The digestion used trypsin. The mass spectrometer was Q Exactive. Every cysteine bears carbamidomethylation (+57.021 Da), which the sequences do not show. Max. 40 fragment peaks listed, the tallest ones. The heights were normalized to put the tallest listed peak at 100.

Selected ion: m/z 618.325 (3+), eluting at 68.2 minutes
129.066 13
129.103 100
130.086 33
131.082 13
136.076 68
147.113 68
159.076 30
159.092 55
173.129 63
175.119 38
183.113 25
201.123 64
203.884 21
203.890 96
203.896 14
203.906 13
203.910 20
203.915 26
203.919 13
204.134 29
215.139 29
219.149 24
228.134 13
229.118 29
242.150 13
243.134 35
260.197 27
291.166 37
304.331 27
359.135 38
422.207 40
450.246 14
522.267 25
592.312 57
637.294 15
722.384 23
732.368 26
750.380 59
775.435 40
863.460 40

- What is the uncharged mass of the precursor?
  1851.953 Da, the result of (m/z minus 1.00728) times 3.

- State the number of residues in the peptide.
  18 residues long.

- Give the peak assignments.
  129.103 = y_1-H2O; 147.113 = y_1; 201.123 = a_2; 750.380 = b_7; 592.312 = y_6; 422.207 = y_4; 863.460 = b_8; 291.166 = y_3; 130.086 = y_1-NH3; 229.118 = b_2; 204.134 = y_2; 732.368 = b_7-H2O; 522.267 = b_5; 722.384 = a_7; 637.294 = b_6; 242.150 = internal-AGI

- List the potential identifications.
  EVGHVDILVNNAGIMSGK
P(correct): 0.99

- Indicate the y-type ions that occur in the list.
  y1, y2, y3, y4 and y6.

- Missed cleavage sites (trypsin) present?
  There are none.

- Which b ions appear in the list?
  b2, b5, b6, b7 and b8.

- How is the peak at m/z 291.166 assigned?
  m/z 291.166 is labelled y_3, which refers to the last 3 residues (SGK), charge 1+.